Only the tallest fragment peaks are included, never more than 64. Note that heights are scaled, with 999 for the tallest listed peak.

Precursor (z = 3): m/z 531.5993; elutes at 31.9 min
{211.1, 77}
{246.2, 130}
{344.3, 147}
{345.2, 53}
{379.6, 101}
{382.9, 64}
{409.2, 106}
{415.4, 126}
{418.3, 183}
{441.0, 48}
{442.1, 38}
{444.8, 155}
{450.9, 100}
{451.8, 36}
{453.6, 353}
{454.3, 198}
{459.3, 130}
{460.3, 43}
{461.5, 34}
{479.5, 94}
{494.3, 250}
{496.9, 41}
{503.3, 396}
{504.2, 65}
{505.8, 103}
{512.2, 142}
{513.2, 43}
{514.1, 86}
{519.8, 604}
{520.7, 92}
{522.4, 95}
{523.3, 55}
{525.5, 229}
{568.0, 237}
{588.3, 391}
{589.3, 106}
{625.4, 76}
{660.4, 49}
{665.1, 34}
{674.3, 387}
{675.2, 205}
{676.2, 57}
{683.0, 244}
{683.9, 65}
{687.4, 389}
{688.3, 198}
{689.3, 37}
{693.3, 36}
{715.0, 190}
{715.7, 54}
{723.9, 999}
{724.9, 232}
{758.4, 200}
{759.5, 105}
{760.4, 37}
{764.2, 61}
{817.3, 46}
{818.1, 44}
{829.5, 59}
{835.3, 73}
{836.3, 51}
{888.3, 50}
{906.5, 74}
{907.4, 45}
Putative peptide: EVDDAYAAAVENVVK - confident
Modifications: none
Molecular formula: C69H109N17O26
Monoisotopic mass: 1591.7730 Da
Precursor mass error: +1.9 ppm
Share of listed intensity explained: 69%
Protein's organism: Eubacterium limosum
Stretches of unproven order: E1-V2, D3-Y6, N12-V13
Peak labels:
- 723.9: b14(2+)
- 503.3: b10(2+)
- 588.3: y5
- 687.4: y6
- 674.3: b13(2+)
- 453.6: b9(2+)
- 494.3: b10-18(2+)
- 683.0: y13(2+)
- 568.0: y11(2+) or b11(2+)
- 758.4: y7
- 688.3: y6+i
- 715.0: b14-18(2+)
- 418.3: b8(2+)
- 444.8: b9-18(2+)
- 344.3: y6(2+) or b3
- 512.2: b5-18
- 459.3: y4
- 246.2: y2
- 415.4: y8(2+)
- 589.3: y5+i
- 409.2: b8-18(2+)
- 759.5: y7+i
- 379.6: y7(2+)
- 450.9: y9(2+)
- 211.1: b2-18
- 906.5: b9
- 835.3: b8
- 764.2: b7
- 829.5: y8
- 836.3: b8+i
- 817.3: b8-18
- 907.4: b9+i
- 460.3: y4+i
- 513.2: b5-18+i
- 693.3: b6

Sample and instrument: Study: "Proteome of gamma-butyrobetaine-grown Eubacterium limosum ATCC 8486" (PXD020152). Species of origin: Eubacterium limosum. Recorded for this sample: strain: ATCC 8486; genome: CP019962.1; material: cells; treatment: gamma-butyrobetaine as growth substrate; dose: 50 mM; medium: defined anaerobic low salt medium. Cleaved with trypsin. Data were collected on Orbitrap Fusion. Fragment m/z values are accurate only to about 0.5.